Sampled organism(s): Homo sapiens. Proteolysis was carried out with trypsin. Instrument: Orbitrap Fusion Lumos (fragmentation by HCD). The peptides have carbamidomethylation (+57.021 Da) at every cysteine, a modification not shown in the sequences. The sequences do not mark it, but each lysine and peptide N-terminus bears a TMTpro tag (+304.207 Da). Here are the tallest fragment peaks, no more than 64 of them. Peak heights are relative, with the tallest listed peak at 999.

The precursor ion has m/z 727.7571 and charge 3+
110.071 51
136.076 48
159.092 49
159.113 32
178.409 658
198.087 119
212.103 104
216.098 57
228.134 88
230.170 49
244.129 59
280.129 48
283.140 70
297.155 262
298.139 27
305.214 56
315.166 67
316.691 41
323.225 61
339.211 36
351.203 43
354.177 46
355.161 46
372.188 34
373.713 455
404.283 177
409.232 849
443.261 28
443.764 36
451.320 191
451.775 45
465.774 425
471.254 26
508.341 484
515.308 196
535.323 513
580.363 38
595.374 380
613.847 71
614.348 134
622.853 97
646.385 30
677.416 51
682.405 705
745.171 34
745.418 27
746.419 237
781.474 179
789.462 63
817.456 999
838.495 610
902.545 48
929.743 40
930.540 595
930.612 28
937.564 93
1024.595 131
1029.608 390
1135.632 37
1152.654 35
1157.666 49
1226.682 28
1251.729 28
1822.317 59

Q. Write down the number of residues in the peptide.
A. Residue count: 16.

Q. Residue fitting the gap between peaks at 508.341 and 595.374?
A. Between the peaks lies a gap of 87.033, matching serine (S), for which the residue mass is 87.032.

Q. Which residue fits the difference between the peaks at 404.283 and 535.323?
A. With a residue mass of 131.040, methionine (M) matches the gap of 131.040.

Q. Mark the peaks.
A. {"198.087": "int(QS-H2O)", "212.103": "int(PN)", "216.098": "int(QS)", "228.134": "int(VQ)", "244.129": "int(SVG)", "283.140": "int(PNA)", "297.155": "int(VQS-H2O)", "305.214": "cleaved tag", "315.166": "int(VQS)", "372.188": "int(QSVG)", "404.283": "b(1)", "451.320": "y(1)", "508.341": "y(2)", "535.323": "b(2)", "595.374": "y(3)", "682.405": "y(4)", "746.419": "b(4)", "781.474": "y(5)", "789.462": "a(5)", "817.456": "b(5)", "838.495": "y(6)", "902.545": "a(6)", "930.540": "b(6)", "937.564": "y(7)", "1024.595": "y(8)", "1029.608": "b(7)", "1135.632": "y(9)-NH3", "1152.654": "y(9)", "1157.666": "b(8)", "1226.682": "b(9)-H2O", "1251.729": "y(10)"}

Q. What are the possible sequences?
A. VMPNAIVQSVGVSSGK (0.99)

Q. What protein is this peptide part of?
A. Apoptosis-inducing factor 1, mitochondrial (AIFM1, O95831), residues 363 to 378.

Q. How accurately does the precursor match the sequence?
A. Error in ppm: +0.5 (calculated m/z 727.7567).

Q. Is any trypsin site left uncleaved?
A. None.